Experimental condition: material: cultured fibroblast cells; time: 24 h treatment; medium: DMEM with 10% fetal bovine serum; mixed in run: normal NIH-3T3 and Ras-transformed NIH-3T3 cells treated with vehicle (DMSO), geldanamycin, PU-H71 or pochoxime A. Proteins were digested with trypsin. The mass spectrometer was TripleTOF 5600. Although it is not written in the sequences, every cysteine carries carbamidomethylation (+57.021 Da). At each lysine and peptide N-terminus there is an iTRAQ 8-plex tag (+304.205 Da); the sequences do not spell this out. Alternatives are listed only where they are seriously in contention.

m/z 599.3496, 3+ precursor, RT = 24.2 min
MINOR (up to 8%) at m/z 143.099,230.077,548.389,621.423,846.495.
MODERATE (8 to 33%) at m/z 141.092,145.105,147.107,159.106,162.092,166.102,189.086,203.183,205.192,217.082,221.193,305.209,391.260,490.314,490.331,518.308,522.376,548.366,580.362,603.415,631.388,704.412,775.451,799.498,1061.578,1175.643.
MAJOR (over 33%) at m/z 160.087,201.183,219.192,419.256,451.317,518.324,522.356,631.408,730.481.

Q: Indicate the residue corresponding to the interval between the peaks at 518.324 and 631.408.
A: The residue matching the gap of 113.084 is leucine or isoleucine (L/I), residue mass 113.084.

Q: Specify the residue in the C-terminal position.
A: Residue: lysine (K).

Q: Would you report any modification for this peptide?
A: None to report.

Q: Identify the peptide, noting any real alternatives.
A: NVLVSEDNVAK (almost certain)

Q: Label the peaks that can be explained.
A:
189.09: int SE-CO
217.08: int SE
230.08: int DN
391.26: a1
419.26: b1
451.32: y1
490.33: a2
518.32: b2
522.36: y2
603.42: a3
621.42: y3
631.41: b3
730.48: b4
799.50: b5-H2O
1061.58: b7

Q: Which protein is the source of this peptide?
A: Tyrosine-protein kinase CSK (Csk, P41241), residues 319 to 329.

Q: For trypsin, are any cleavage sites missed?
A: No, none.

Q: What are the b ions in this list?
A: b1, b2, b3, b4 and b7.

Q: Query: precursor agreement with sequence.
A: The theoretical m/z is 599.3506, which gives an error of -1.7 ppm.